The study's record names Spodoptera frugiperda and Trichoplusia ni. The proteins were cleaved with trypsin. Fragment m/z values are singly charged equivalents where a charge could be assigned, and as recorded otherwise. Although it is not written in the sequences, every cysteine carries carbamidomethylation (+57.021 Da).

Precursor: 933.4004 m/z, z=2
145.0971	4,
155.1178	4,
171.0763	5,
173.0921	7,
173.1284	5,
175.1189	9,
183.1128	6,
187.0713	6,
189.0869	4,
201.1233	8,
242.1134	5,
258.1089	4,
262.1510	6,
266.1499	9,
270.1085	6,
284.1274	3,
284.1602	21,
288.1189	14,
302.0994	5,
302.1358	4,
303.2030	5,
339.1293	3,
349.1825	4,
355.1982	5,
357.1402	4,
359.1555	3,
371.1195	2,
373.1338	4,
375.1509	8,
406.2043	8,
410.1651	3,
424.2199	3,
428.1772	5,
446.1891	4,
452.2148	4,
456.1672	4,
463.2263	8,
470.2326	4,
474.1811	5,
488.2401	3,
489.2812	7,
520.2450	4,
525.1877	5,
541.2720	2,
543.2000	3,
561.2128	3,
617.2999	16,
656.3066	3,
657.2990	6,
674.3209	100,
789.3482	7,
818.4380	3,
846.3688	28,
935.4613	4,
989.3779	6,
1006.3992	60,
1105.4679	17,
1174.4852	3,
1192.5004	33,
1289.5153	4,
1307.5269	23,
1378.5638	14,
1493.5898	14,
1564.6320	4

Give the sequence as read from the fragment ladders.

The precursor appears at m/z 933.4004 with charge 2+; its neutral mass is 1864.786 Da.

Reading from the C-terminal end, the y series starts at water plus a proton (19.018):
y1 175.1189: +156.1011 = R
y2 262.1510: +87.0321 = S
y3 349.1825: +87.0315 = S
y4 406.2043: +57.0218 = G
y5 463.2263: +57.0220 = G
y6 520.2450: +57.0187 = G
y7 617.2999: +97.0549 = P
y8 674.3209: +57.0210 = G
y9 789.3482: +115.0273 = D
y10 846.3688: +57.0206 = G
y11 1006.3992: +160.0304 = C(+57.02)
y12 1105.4679: +99.0687 = V
y14 1307.5269: +202.0590 = tentatively A + M, or D + S, order unknown
y15 1378.5638: +71.0369 = A
y16 1493.5898: +115.0260 = D
y17 1564.6320: +71.0422 = A
Last y ion to MH+: 301.16 = a gap, left open

b series, N-terminal end first, starting from the mass of a proton (1.007):
b2 201.1233: +200.1160 = tentatively L/I + S, or T + V, order unknown
b(n) 488.2401: +287.1168 = tentatively T + W, order unknown

Across the two ladders, b 201.1233 to the complement of y 1564.6320: 101.05 = T

From these steps alone: (200.1160 Da)TADA(202.0590 Da)VCGDGPGGGSSR.

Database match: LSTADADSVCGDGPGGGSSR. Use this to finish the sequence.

LS accounts for the 200.1160 gap (calc. 200.116).
DS accounts for the 202.0590 gap (calc. 202.059).
Whole peptide: calculated 1864.786 Da, measured 1864.786.

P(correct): 99%
Peak assignments:
- 145.0971: int. TA-CO
- 171.0763: int. ST-H2O
- 173.0921: int. TA
- 173.1284: a2
- 175.1189: y1
- 183.1128: b2-H2O
- 187.0713: int. AD
- 189.0869: int. ST
- 201.1233: b2
- 258.1089: int. ADA
- 262.1510: y2
- 270.1085: int. DGP
- 284.1602: b3-H2O
- 288.1189: int. TAD
- 302.0994: int. DAD
- 302.1358: int. DSV
- 349.1825: y3
- 355.1982: b4-H2O
- 359.1555: int. TADA
- 373.1338: int. ADAD
- 375.1509: int. STAD
- 406.2043: y4
- 463.2263: y5
- 488.2401: b5
- 520.2450: y6
- 617.2999: y7
- 656.3066: y8-H2O
- 657.2990: y8-NH3
- 674.3209: y8
- 789.3482: y9
- 846.3688: y10
- 989.3779: y11-NH3
- 1006.3992: y11
- 1105.4679: y12
- 1289.5153: y14-H2O
- 1307.5269: y14
- 1378.5638: y15
- 1493.5898: y16
- 1564.6320: y17